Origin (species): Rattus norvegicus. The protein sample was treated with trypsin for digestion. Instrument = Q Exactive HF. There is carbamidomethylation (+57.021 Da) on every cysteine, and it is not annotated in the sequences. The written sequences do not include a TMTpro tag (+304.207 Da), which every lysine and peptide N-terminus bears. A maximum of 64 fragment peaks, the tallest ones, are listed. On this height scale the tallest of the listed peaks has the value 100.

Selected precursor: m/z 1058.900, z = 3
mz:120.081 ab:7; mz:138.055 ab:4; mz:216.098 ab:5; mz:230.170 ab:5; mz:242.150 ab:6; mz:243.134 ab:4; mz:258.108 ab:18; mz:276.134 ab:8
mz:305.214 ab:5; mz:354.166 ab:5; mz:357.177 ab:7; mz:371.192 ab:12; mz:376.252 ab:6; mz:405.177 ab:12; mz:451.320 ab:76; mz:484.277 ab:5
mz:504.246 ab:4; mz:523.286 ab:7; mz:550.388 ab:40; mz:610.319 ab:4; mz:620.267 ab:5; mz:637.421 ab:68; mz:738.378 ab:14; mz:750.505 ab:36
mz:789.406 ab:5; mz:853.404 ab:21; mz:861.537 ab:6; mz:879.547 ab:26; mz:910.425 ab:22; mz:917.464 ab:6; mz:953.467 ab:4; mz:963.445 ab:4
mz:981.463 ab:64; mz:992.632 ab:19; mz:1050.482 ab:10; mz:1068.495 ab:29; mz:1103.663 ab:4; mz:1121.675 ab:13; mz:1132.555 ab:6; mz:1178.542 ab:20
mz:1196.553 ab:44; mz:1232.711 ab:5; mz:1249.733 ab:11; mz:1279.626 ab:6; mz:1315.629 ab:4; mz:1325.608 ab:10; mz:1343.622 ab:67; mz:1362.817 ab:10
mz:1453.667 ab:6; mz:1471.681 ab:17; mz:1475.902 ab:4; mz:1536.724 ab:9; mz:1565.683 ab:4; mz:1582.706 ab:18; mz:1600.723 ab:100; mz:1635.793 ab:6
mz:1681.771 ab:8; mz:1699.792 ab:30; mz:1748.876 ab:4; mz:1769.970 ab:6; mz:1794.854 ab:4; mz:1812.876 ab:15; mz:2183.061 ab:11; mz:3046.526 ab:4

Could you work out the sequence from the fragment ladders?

The neutral mass is 3173.678 Da for the 3+ precursor at m/z 1058.900.

The y ladder begins at 19.018 (water plus a proton) and is read from the C-terminus:
y1 451.320: +432.302 = K(+304.21)
y2 550.388: +99.068 = V
y3 637.421: +87.033 = S
y4 750.505: +113.084 = L/I
y5 879.547: +129.042 = E
y6 992.632: +113.085 = L/I
y7 1121.675: +129.043 = E
y8 1249.733: +128.058 = Q
y9 1362.817: +113.084 = L/I
y10 1475.902: +113.085 = L/I
Difference between MH+ and the last y ion: 1698.78 = unidentified residues

In the b series, reading runs from the N-terminus and begins at a proton (1.007):
b1 376.252: +375.245 = A with the terminal +304.21
b2 523.286: +147.034 = M(+15.99)
b3 610.319: +87.033 = S
b4 738.378: +128.059 = Q
b5 853.404: +115.026 = D
b6 910.425: +57.021 = G
b7 981.463: +71.038 = A
b8 1068.495: +87.032 = S
b9 1196.553: +128.058 = Q
b10 1343.622: +147.069 = F
b11 1471.681: +128.059 = Q
b12 1600.723: +129.042 = E
b13 1699.792: +99.069 = V
b14 1812.876: +113.084 = L/I
b ion 2183.061: +370.185 = unidentified residues

The spectrum matches AM[Oxidation]SQDGASQFQEVILQELELSVK, whose calculated mass is 3173.678 Da. Note that the steps do not separate L from I.

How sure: 0.99
Assignments: 451.320 is y1, 550.388 is y2, 637.421 is y3, 750.505 is y4, 879.547 is y5, 992.632 is y6, 1121.675 is y7, 1249.733 is y8, 1362.817 is y9, 1475.902 is y10, 376.252 is b1, 523.286 is b2, 610.319 is b3, 738.378 is b4, 853.404 is b5, 910.425 is b6, 981.463 is b7, 1068.495 is b8, 1196.553 is b9, 1343.622 is b10, 1471.681 is b11, 1600.723 is b12, 1699.792 is b13, 1812.876 is b14, 2183.061 is b17, 861.537 is y5-H2O, 1103.663 is y7-H2O, 1232.711 is y8-NH3, 789.406 is b5-CH4SO, 917.464 is b7-CH4SO, 963.445 is b7-H2O, 1050.482 is b8-H2O, 1132.555 is b9-CH4SO, 1178.542 is b9-H2O, 1279.626 is b10-CH4SO, 1325.608 is b10-H2O, 1453.667 is b11-H2O, 1536.724 is b12-CH4SO, 1582.706 is b12-H2O, 1635.793 is b13-CH4SO, 1681.771 is b13-H2O, 1748.876 is b14-CH4SO, 1794.854 is b14-H2O, 953.467 is a7, 1315.629 is a10, 216.098 is internal SQ, 242.150 is internal LQ, 243.134 is internal EL, 258.108 is internal QE, 276.134 is internal QF, 357.177 is internal QEV, 371.192 is internal LQE, 405.177 is internal FQE, 484.277 is internal ILQE, 504.246 is internal FQEV, 120.081 is imm. F, 305.214 is tag ion